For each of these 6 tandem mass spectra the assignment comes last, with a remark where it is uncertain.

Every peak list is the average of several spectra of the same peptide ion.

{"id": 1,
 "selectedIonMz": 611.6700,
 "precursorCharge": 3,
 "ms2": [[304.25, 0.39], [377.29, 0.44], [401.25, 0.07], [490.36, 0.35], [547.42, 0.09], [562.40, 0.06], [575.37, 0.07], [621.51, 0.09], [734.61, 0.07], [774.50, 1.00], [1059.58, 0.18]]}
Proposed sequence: (tmt)-VLNFAIDDAVLEER
Probability correct: 0.60
Also possible: anything else (confidence 0.40)
Annotation: 304.25 is y2 | 774.50 is b5 | 1059.58 is y9

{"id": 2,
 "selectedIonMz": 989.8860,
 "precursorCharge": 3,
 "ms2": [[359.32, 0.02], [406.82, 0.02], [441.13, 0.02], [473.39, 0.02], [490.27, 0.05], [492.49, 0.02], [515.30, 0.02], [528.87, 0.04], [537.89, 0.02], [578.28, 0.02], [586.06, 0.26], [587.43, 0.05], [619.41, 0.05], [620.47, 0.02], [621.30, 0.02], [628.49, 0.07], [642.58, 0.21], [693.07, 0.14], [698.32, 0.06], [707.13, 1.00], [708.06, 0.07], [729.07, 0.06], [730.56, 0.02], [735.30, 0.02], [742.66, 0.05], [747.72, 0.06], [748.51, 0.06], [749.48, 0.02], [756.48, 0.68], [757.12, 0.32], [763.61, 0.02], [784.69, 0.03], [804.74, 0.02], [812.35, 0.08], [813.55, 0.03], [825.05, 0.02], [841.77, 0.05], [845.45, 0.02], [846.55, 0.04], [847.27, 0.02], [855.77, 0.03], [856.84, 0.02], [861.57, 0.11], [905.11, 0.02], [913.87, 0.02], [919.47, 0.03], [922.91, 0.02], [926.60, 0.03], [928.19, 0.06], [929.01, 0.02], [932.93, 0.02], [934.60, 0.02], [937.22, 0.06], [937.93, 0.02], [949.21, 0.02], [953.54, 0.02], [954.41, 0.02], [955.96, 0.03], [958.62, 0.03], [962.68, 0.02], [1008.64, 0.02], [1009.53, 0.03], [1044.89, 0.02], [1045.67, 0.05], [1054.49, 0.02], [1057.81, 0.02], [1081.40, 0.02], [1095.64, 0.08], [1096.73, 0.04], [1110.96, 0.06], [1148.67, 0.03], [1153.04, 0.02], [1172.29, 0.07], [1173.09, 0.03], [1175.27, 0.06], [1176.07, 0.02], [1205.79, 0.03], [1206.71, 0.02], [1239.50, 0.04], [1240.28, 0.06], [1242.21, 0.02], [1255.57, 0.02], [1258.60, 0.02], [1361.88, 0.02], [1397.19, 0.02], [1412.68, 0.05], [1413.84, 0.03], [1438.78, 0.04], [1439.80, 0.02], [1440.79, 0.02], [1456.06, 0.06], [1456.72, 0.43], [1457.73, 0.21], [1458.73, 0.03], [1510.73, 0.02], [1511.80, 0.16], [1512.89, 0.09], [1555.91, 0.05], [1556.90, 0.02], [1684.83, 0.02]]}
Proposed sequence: (tmt)-K(tmt)GPAPFNLEVPTYSFLEENK(tmt)
Probability correct: 0.99
Also possible: none close
Calculated mass: 2966.6362 Da
Backbone bonds with an ion: 14 of 19
Annotation: 406.82 is b4(2+) | 490.27 is y2 | 528.87 is b6(2+) | 586.06 is b7(2+) | 587.43 is b1 | 619.41 is y3 | 620.47 is y3 iso1 | 642.58 is b8(2+) | 707.13 is b9(2+) | 729.07 is y10(2+) | 748.51 is y4 | 749.48 is y4 iso1 | 756.48 is b10(2+) | 855.77 is b12(2+) | 861.57 is y5 | 937.22 is b13(2+) | 1008.64 is y6 | 1095.64 is y7 | 1096.73 is y7 iso1 | 1175.27 is b17(2+) | 1438.78 is y10-H2O | 1439.80 is y10-H2O iso1 | 1456.72 is y10 | 1457.73 is y10 iso1 | 1511.80 is b10 | 1512.89 is b10 iso1 | 1555.91 is y11 | 1556.90 is y11 iso1

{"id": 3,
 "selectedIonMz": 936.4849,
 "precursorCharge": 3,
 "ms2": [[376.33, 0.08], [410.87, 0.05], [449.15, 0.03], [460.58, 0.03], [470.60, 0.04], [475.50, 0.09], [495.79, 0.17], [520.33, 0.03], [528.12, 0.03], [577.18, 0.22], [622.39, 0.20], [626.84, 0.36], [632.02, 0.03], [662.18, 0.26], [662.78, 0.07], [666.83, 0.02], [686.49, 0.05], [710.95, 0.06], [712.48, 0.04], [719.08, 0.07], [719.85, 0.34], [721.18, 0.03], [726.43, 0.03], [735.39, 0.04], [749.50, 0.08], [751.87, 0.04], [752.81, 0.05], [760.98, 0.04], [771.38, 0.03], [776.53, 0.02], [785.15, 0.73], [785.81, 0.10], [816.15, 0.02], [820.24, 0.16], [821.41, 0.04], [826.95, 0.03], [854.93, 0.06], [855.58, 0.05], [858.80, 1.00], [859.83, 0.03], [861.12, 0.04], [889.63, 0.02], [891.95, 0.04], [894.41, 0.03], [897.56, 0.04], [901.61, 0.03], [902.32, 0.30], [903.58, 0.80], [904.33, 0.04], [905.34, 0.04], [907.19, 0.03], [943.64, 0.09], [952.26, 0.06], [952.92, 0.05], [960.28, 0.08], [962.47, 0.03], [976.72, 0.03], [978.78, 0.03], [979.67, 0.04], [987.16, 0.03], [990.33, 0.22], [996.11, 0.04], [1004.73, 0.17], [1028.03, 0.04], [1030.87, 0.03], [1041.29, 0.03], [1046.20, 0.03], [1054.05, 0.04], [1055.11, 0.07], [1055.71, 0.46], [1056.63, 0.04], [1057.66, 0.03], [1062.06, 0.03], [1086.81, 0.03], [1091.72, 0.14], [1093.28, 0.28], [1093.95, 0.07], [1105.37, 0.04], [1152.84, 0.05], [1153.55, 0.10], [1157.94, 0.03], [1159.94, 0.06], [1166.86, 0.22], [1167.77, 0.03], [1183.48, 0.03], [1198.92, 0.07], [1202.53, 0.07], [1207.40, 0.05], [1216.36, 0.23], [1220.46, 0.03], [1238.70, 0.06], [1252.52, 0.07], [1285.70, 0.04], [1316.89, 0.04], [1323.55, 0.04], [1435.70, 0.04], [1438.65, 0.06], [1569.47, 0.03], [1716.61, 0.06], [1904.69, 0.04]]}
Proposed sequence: (tmt)-DM(ox)EGAAVAYVADMFSTPAIFVK(tmt)
Probability correct: 0.99
Also possible: none close
Calculated mass: 2806.4327 Da
Backbone bonds with an ion: 15 of 21
Annotation: 376.33 is y1 | 475.50 is y2 | 495.79 is b8(2+) | 577.18 is b9(2+) | 622.39 is y3 | 626.84 is b10(2+) | 662.18 is b11(2+) | 719.85 is b12(2+) | 735.39 is y4 | 749.50 is b5 | 785.15 is b13(2+) | 820.24 is b6 | 821.41 is b6 iso1 | 858.80 is b14(2+) | 902.32 is b15(2+) | 903.58 is y6 | 952.92 is b16(2+) | 990.33 is b8 | 1004.73 is y7 | 1091.72 is y8 | 1093.28 is b19(2+) | 1153.55 is b9 | 1166.86 is b20(2+) | 1216.36 is b21(2+) | 1238.70 is y9 | 1252.52 is b10 | 1323.55 is b11 | 1438.65 is b12

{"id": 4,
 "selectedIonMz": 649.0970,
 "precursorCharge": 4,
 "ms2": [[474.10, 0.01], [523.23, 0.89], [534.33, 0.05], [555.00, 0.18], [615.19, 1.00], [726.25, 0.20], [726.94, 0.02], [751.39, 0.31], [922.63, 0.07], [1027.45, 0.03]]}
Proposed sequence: (tmt)-DLEHK(tmt)ELNELYAFDAATR
Probability correct: 0.60
Also possible: anything else (confidence 0.40)
Annotation: 523.23 is b9(3+) | 555.00 is b10-H2O(3+) or b10-NH3(3+) | 615.19 is b11(3+) | 726.25 is b14(3+) | 751.39 is y7 | 1027.45 is y9

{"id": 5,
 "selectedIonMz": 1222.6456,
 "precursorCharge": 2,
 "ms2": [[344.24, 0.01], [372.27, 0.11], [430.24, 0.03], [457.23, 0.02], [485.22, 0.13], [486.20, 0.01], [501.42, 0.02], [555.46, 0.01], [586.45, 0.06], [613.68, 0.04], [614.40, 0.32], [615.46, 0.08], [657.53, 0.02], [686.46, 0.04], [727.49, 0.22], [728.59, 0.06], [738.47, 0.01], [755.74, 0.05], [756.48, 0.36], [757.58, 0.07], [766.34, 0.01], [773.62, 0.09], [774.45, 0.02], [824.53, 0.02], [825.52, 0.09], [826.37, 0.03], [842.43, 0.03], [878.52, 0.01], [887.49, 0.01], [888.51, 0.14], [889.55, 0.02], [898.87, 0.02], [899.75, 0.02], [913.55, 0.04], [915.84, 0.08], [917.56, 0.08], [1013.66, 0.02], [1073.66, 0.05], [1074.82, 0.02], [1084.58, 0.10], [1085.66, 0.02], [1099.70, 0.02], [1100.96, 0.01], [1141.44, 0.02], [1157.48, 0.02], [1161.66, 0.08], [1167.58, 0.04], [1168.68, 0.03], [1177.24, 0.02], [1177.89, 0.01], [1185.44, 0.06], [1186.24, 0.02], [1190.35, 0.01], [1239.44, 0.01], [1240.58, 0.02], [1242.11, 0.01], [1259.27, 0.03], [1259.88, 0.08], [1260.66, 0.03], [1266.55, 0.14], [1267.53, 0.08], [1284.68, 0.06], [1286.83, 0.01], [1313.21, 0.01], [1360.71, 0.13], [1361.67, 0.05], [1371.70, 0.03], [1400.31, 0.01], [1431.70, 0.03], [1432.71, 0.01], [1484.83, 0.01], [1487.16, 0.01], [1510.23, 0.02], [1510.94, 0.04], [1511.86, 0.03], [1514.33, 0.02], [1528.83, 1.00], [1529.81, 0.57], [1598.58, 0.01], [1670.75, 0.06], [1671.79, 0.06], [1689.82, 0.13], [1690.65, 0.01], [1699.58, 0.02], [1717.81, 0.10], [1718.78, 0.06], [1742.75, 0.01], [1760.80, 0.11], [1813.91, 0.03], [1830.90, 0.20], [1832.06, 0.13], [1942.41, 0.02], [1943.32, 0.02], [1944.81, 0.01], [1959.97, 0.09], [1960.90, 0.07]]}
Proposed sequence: (tmt)-AALEAAC(cam)PATVSC(cam)ADILALAAR
Probability correct: 0.99
Also possible: none close
Calculated mass: 2443.2766 Da
Backbone bonds with an ion: 14 of 21
Annotation: 344.24 is a2 | 372.27 is b2 | 430.24 is y4 | 457.23 is a3 | 485.22 is b3 | 486.20 is b3 iso1 | 501.42 is y5 | 586.45 is a4 | 614.40 is y6 or b4 | 727.49 is y7 | 738.47 is b6-H2O | 756.48 is b6 | 757.58 is b6 iso1 | 824.53 is y8-H2O | 825.52 is y8-NH3 | 826.37 is y8-NH3 iso1 | 842.43 is y8 | 888.51 is a7 | 913.55 is y9 | 1073.66 is y10 | 1074.82 is y10 iso1 | 1084.58 is b9 | 1085.66 is b9 iso1 | 1167.58 is b10-H2O | 1168.68 is b10-H2O iso1 | 1259.88 is y12 | 1266.55 is b11-H2O | 1267.53 is b11-H2O iso1 | 1284.68 is b11 | 1360.71 is y13 | 1361.67 is y13 iso1 | 1371.70 is b12 | 1431.70 is y14 | 1432.71 is y14 iso1 | 1510.94 is y15-H2O | 1528.83 is y15 | 1529.81 is y15 iso1 | 1670.75 is y16-H2O | 1689.82 is a15 | 1717.81 is b15 | 1718.78 is b15 iso1 | 1830.90 is y18 or b16 | 1959.97 is y19 | 1960.90 is y19 iso1

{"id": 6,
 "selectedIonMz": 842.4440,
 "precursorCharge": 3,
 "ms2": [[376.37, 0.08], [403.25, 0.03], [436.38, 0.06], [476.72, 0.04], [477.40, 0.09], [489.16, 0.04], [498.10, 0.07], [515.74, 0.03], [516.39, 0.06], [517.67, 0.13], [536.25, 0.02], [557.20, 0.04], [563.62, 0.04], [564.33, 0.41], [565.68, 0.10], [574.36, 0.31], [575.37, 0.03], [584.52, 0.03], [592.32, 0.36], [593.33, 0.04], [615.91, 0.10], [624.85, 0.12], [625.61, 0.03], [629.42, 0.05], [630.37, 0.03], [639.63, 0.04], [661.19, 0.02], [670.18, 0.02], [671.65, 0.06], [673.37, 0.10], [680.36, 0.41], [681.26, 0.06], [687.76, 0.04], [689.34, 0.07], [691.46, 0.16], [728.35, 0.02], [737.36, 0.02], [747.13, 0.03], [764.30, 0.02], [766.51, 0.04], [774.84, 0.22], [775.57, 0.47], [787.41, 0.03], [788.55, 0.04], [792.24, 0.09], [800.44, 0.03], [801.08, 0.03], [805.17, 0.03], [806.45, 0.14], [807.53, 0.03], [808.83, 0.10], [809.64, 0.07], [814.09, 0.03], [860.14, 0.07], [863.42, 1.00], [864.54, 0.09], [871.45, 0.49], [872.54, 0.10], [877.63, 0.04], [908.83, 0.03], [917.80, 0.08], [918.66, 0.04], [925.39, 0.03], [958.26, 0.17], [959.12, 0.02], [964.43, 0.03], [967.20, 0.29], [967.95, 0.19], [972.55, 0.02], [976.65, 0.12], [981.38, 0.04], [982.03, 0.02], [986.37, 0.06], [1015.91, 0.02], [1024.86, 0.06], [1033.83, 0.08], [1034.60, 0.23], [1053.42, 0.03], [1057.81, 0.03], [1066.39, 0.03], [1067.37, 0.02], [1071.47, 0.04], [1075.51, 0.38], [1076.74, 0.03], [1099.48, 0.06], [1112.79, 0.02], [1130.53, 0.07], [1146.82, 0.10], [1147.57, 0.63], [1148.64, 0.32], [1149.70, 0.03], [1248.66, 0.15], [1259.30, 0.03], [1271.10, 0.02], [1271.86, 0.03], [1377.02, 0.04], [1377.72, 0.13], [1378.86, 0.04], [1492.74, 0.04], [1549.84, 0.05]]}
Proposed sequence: (tmt)-YGNPPIYITEN(deam)GIGDVDTK(tmt)
Probability correct: 0.99
Also possible: none close
Calculated mass: 2524.3103 Da
Backbone bonds with an ion: 14 of 18
Annotation: 376.37 is y1 | 477.40 is y2 | 564.33 is b3 | 592.32 is y3 | 593.33 is y3 iso1 | 615.91 is b9-H2O(2+) | 624.85 is b9(2+) | 673.37 is y4-H2O | 680.36 is b10-H2O(2+) | 691.46 is y4 | 775.57 is b12(2+) | 806.45 is y5 | 807.53 is y5 iso1 | 863.42 is y6 | 864.54 is y6 iso1 | 871.45 is b6 | 872.54 is b6 iso1 | 967.95 is b16(2+) | 976.65 is y7 | 1034.60 is b7 | 1075.51 is b18(2+) | 1147.57 is b8 | 1248.66 is b9 | 1377.72 is b10 | 1378.86 is b10 iso1 | 1492.74 is b11 | 1549.84 is b12

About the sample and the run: Sample source (organism): Zea mays. Precursor fragmentation: CID. Fragment tolerance: 0.5 m/z.